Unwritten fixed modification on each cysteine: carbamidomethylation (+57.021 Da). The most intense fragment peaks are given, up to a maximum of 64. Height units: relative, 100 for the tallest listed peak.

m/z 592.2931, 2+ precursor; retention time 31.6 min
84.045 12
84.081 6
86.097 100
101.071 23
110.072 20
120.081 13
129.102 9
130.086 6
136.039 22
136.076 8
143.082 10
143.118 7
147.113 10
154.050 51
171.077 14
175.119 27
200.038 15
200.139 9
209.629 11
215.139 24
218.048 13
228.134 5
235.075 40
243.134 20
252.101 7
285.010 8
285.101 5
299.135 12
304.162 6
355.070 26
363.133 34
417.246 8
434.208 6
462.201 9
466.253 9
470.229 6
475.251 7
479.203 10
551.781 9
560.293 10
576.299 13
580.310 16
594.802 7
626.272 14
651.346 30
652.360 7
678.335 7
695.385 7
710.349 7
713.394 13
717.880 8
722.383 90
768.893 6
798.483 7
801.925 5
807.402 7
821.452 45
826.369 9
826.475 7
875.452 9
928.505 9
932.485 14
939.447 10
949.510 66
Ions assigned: [(86.10, "immonium L/I"), (722.38, "y6"), (949.51, "y8"), (821.45, "y7"), (235.08, "b2"), (363.13, "b3"), (651.35, "y5"), (175.12, "y1"), (215.14, "int. LE-CO"), (101.07, "immonium Q"), (243.13, "int. LE"), (580.31, "y4"), (171.08, "b2-CH4SO"), (932.49, "y8-NH3"), (84.05, "immonium E-H2O"), (299.14, "b3-CH4SO"), (560.29, "precursor-CH4SO^2"), (143.08, "int. AA"), (462.20, "b4"), (466.25, "y8-H2O^2"), (200.14, "int. QV-CO"), (417.25, "y3"), (136.08, "immonium Y"), (304.16, "y2"), (434.21, "a4"), (228.13, "int. QV")]
Match: SM(+15.99)QVAAYLER
Match probability: 0.99
Also possible: nothing close
Mods: oxidation on M2
Molecular formula: C50H82N14O17S
Calculated mass: 1182.5703 Da
Precursor mass error: +1.1 ppm
Bonds covered: 8 of 9
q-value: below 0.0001
Protein: Sulfurtransferase (pspE2, Q0K7R7)
Species: Cupriavidus necator
Order not fixed by the main ion series: S1-M2

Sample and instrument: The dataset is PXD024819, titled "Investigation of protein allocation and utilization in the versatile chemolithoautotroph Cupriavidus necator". The sample analysed here came from Cupriavidus necator H16. Sample details: strain: H16 (DSM 428); genome: GCA_000009285.2; material: whole cells; setting: chemostat steady state; medium: minimal medium, ammonium limitation (fructose carbon source); dilution rate: 0.25 per hour. Protease for the digest: trypsin. The measurements used Q Exactive HF as the mass spectrometer and HCD for fragmentation.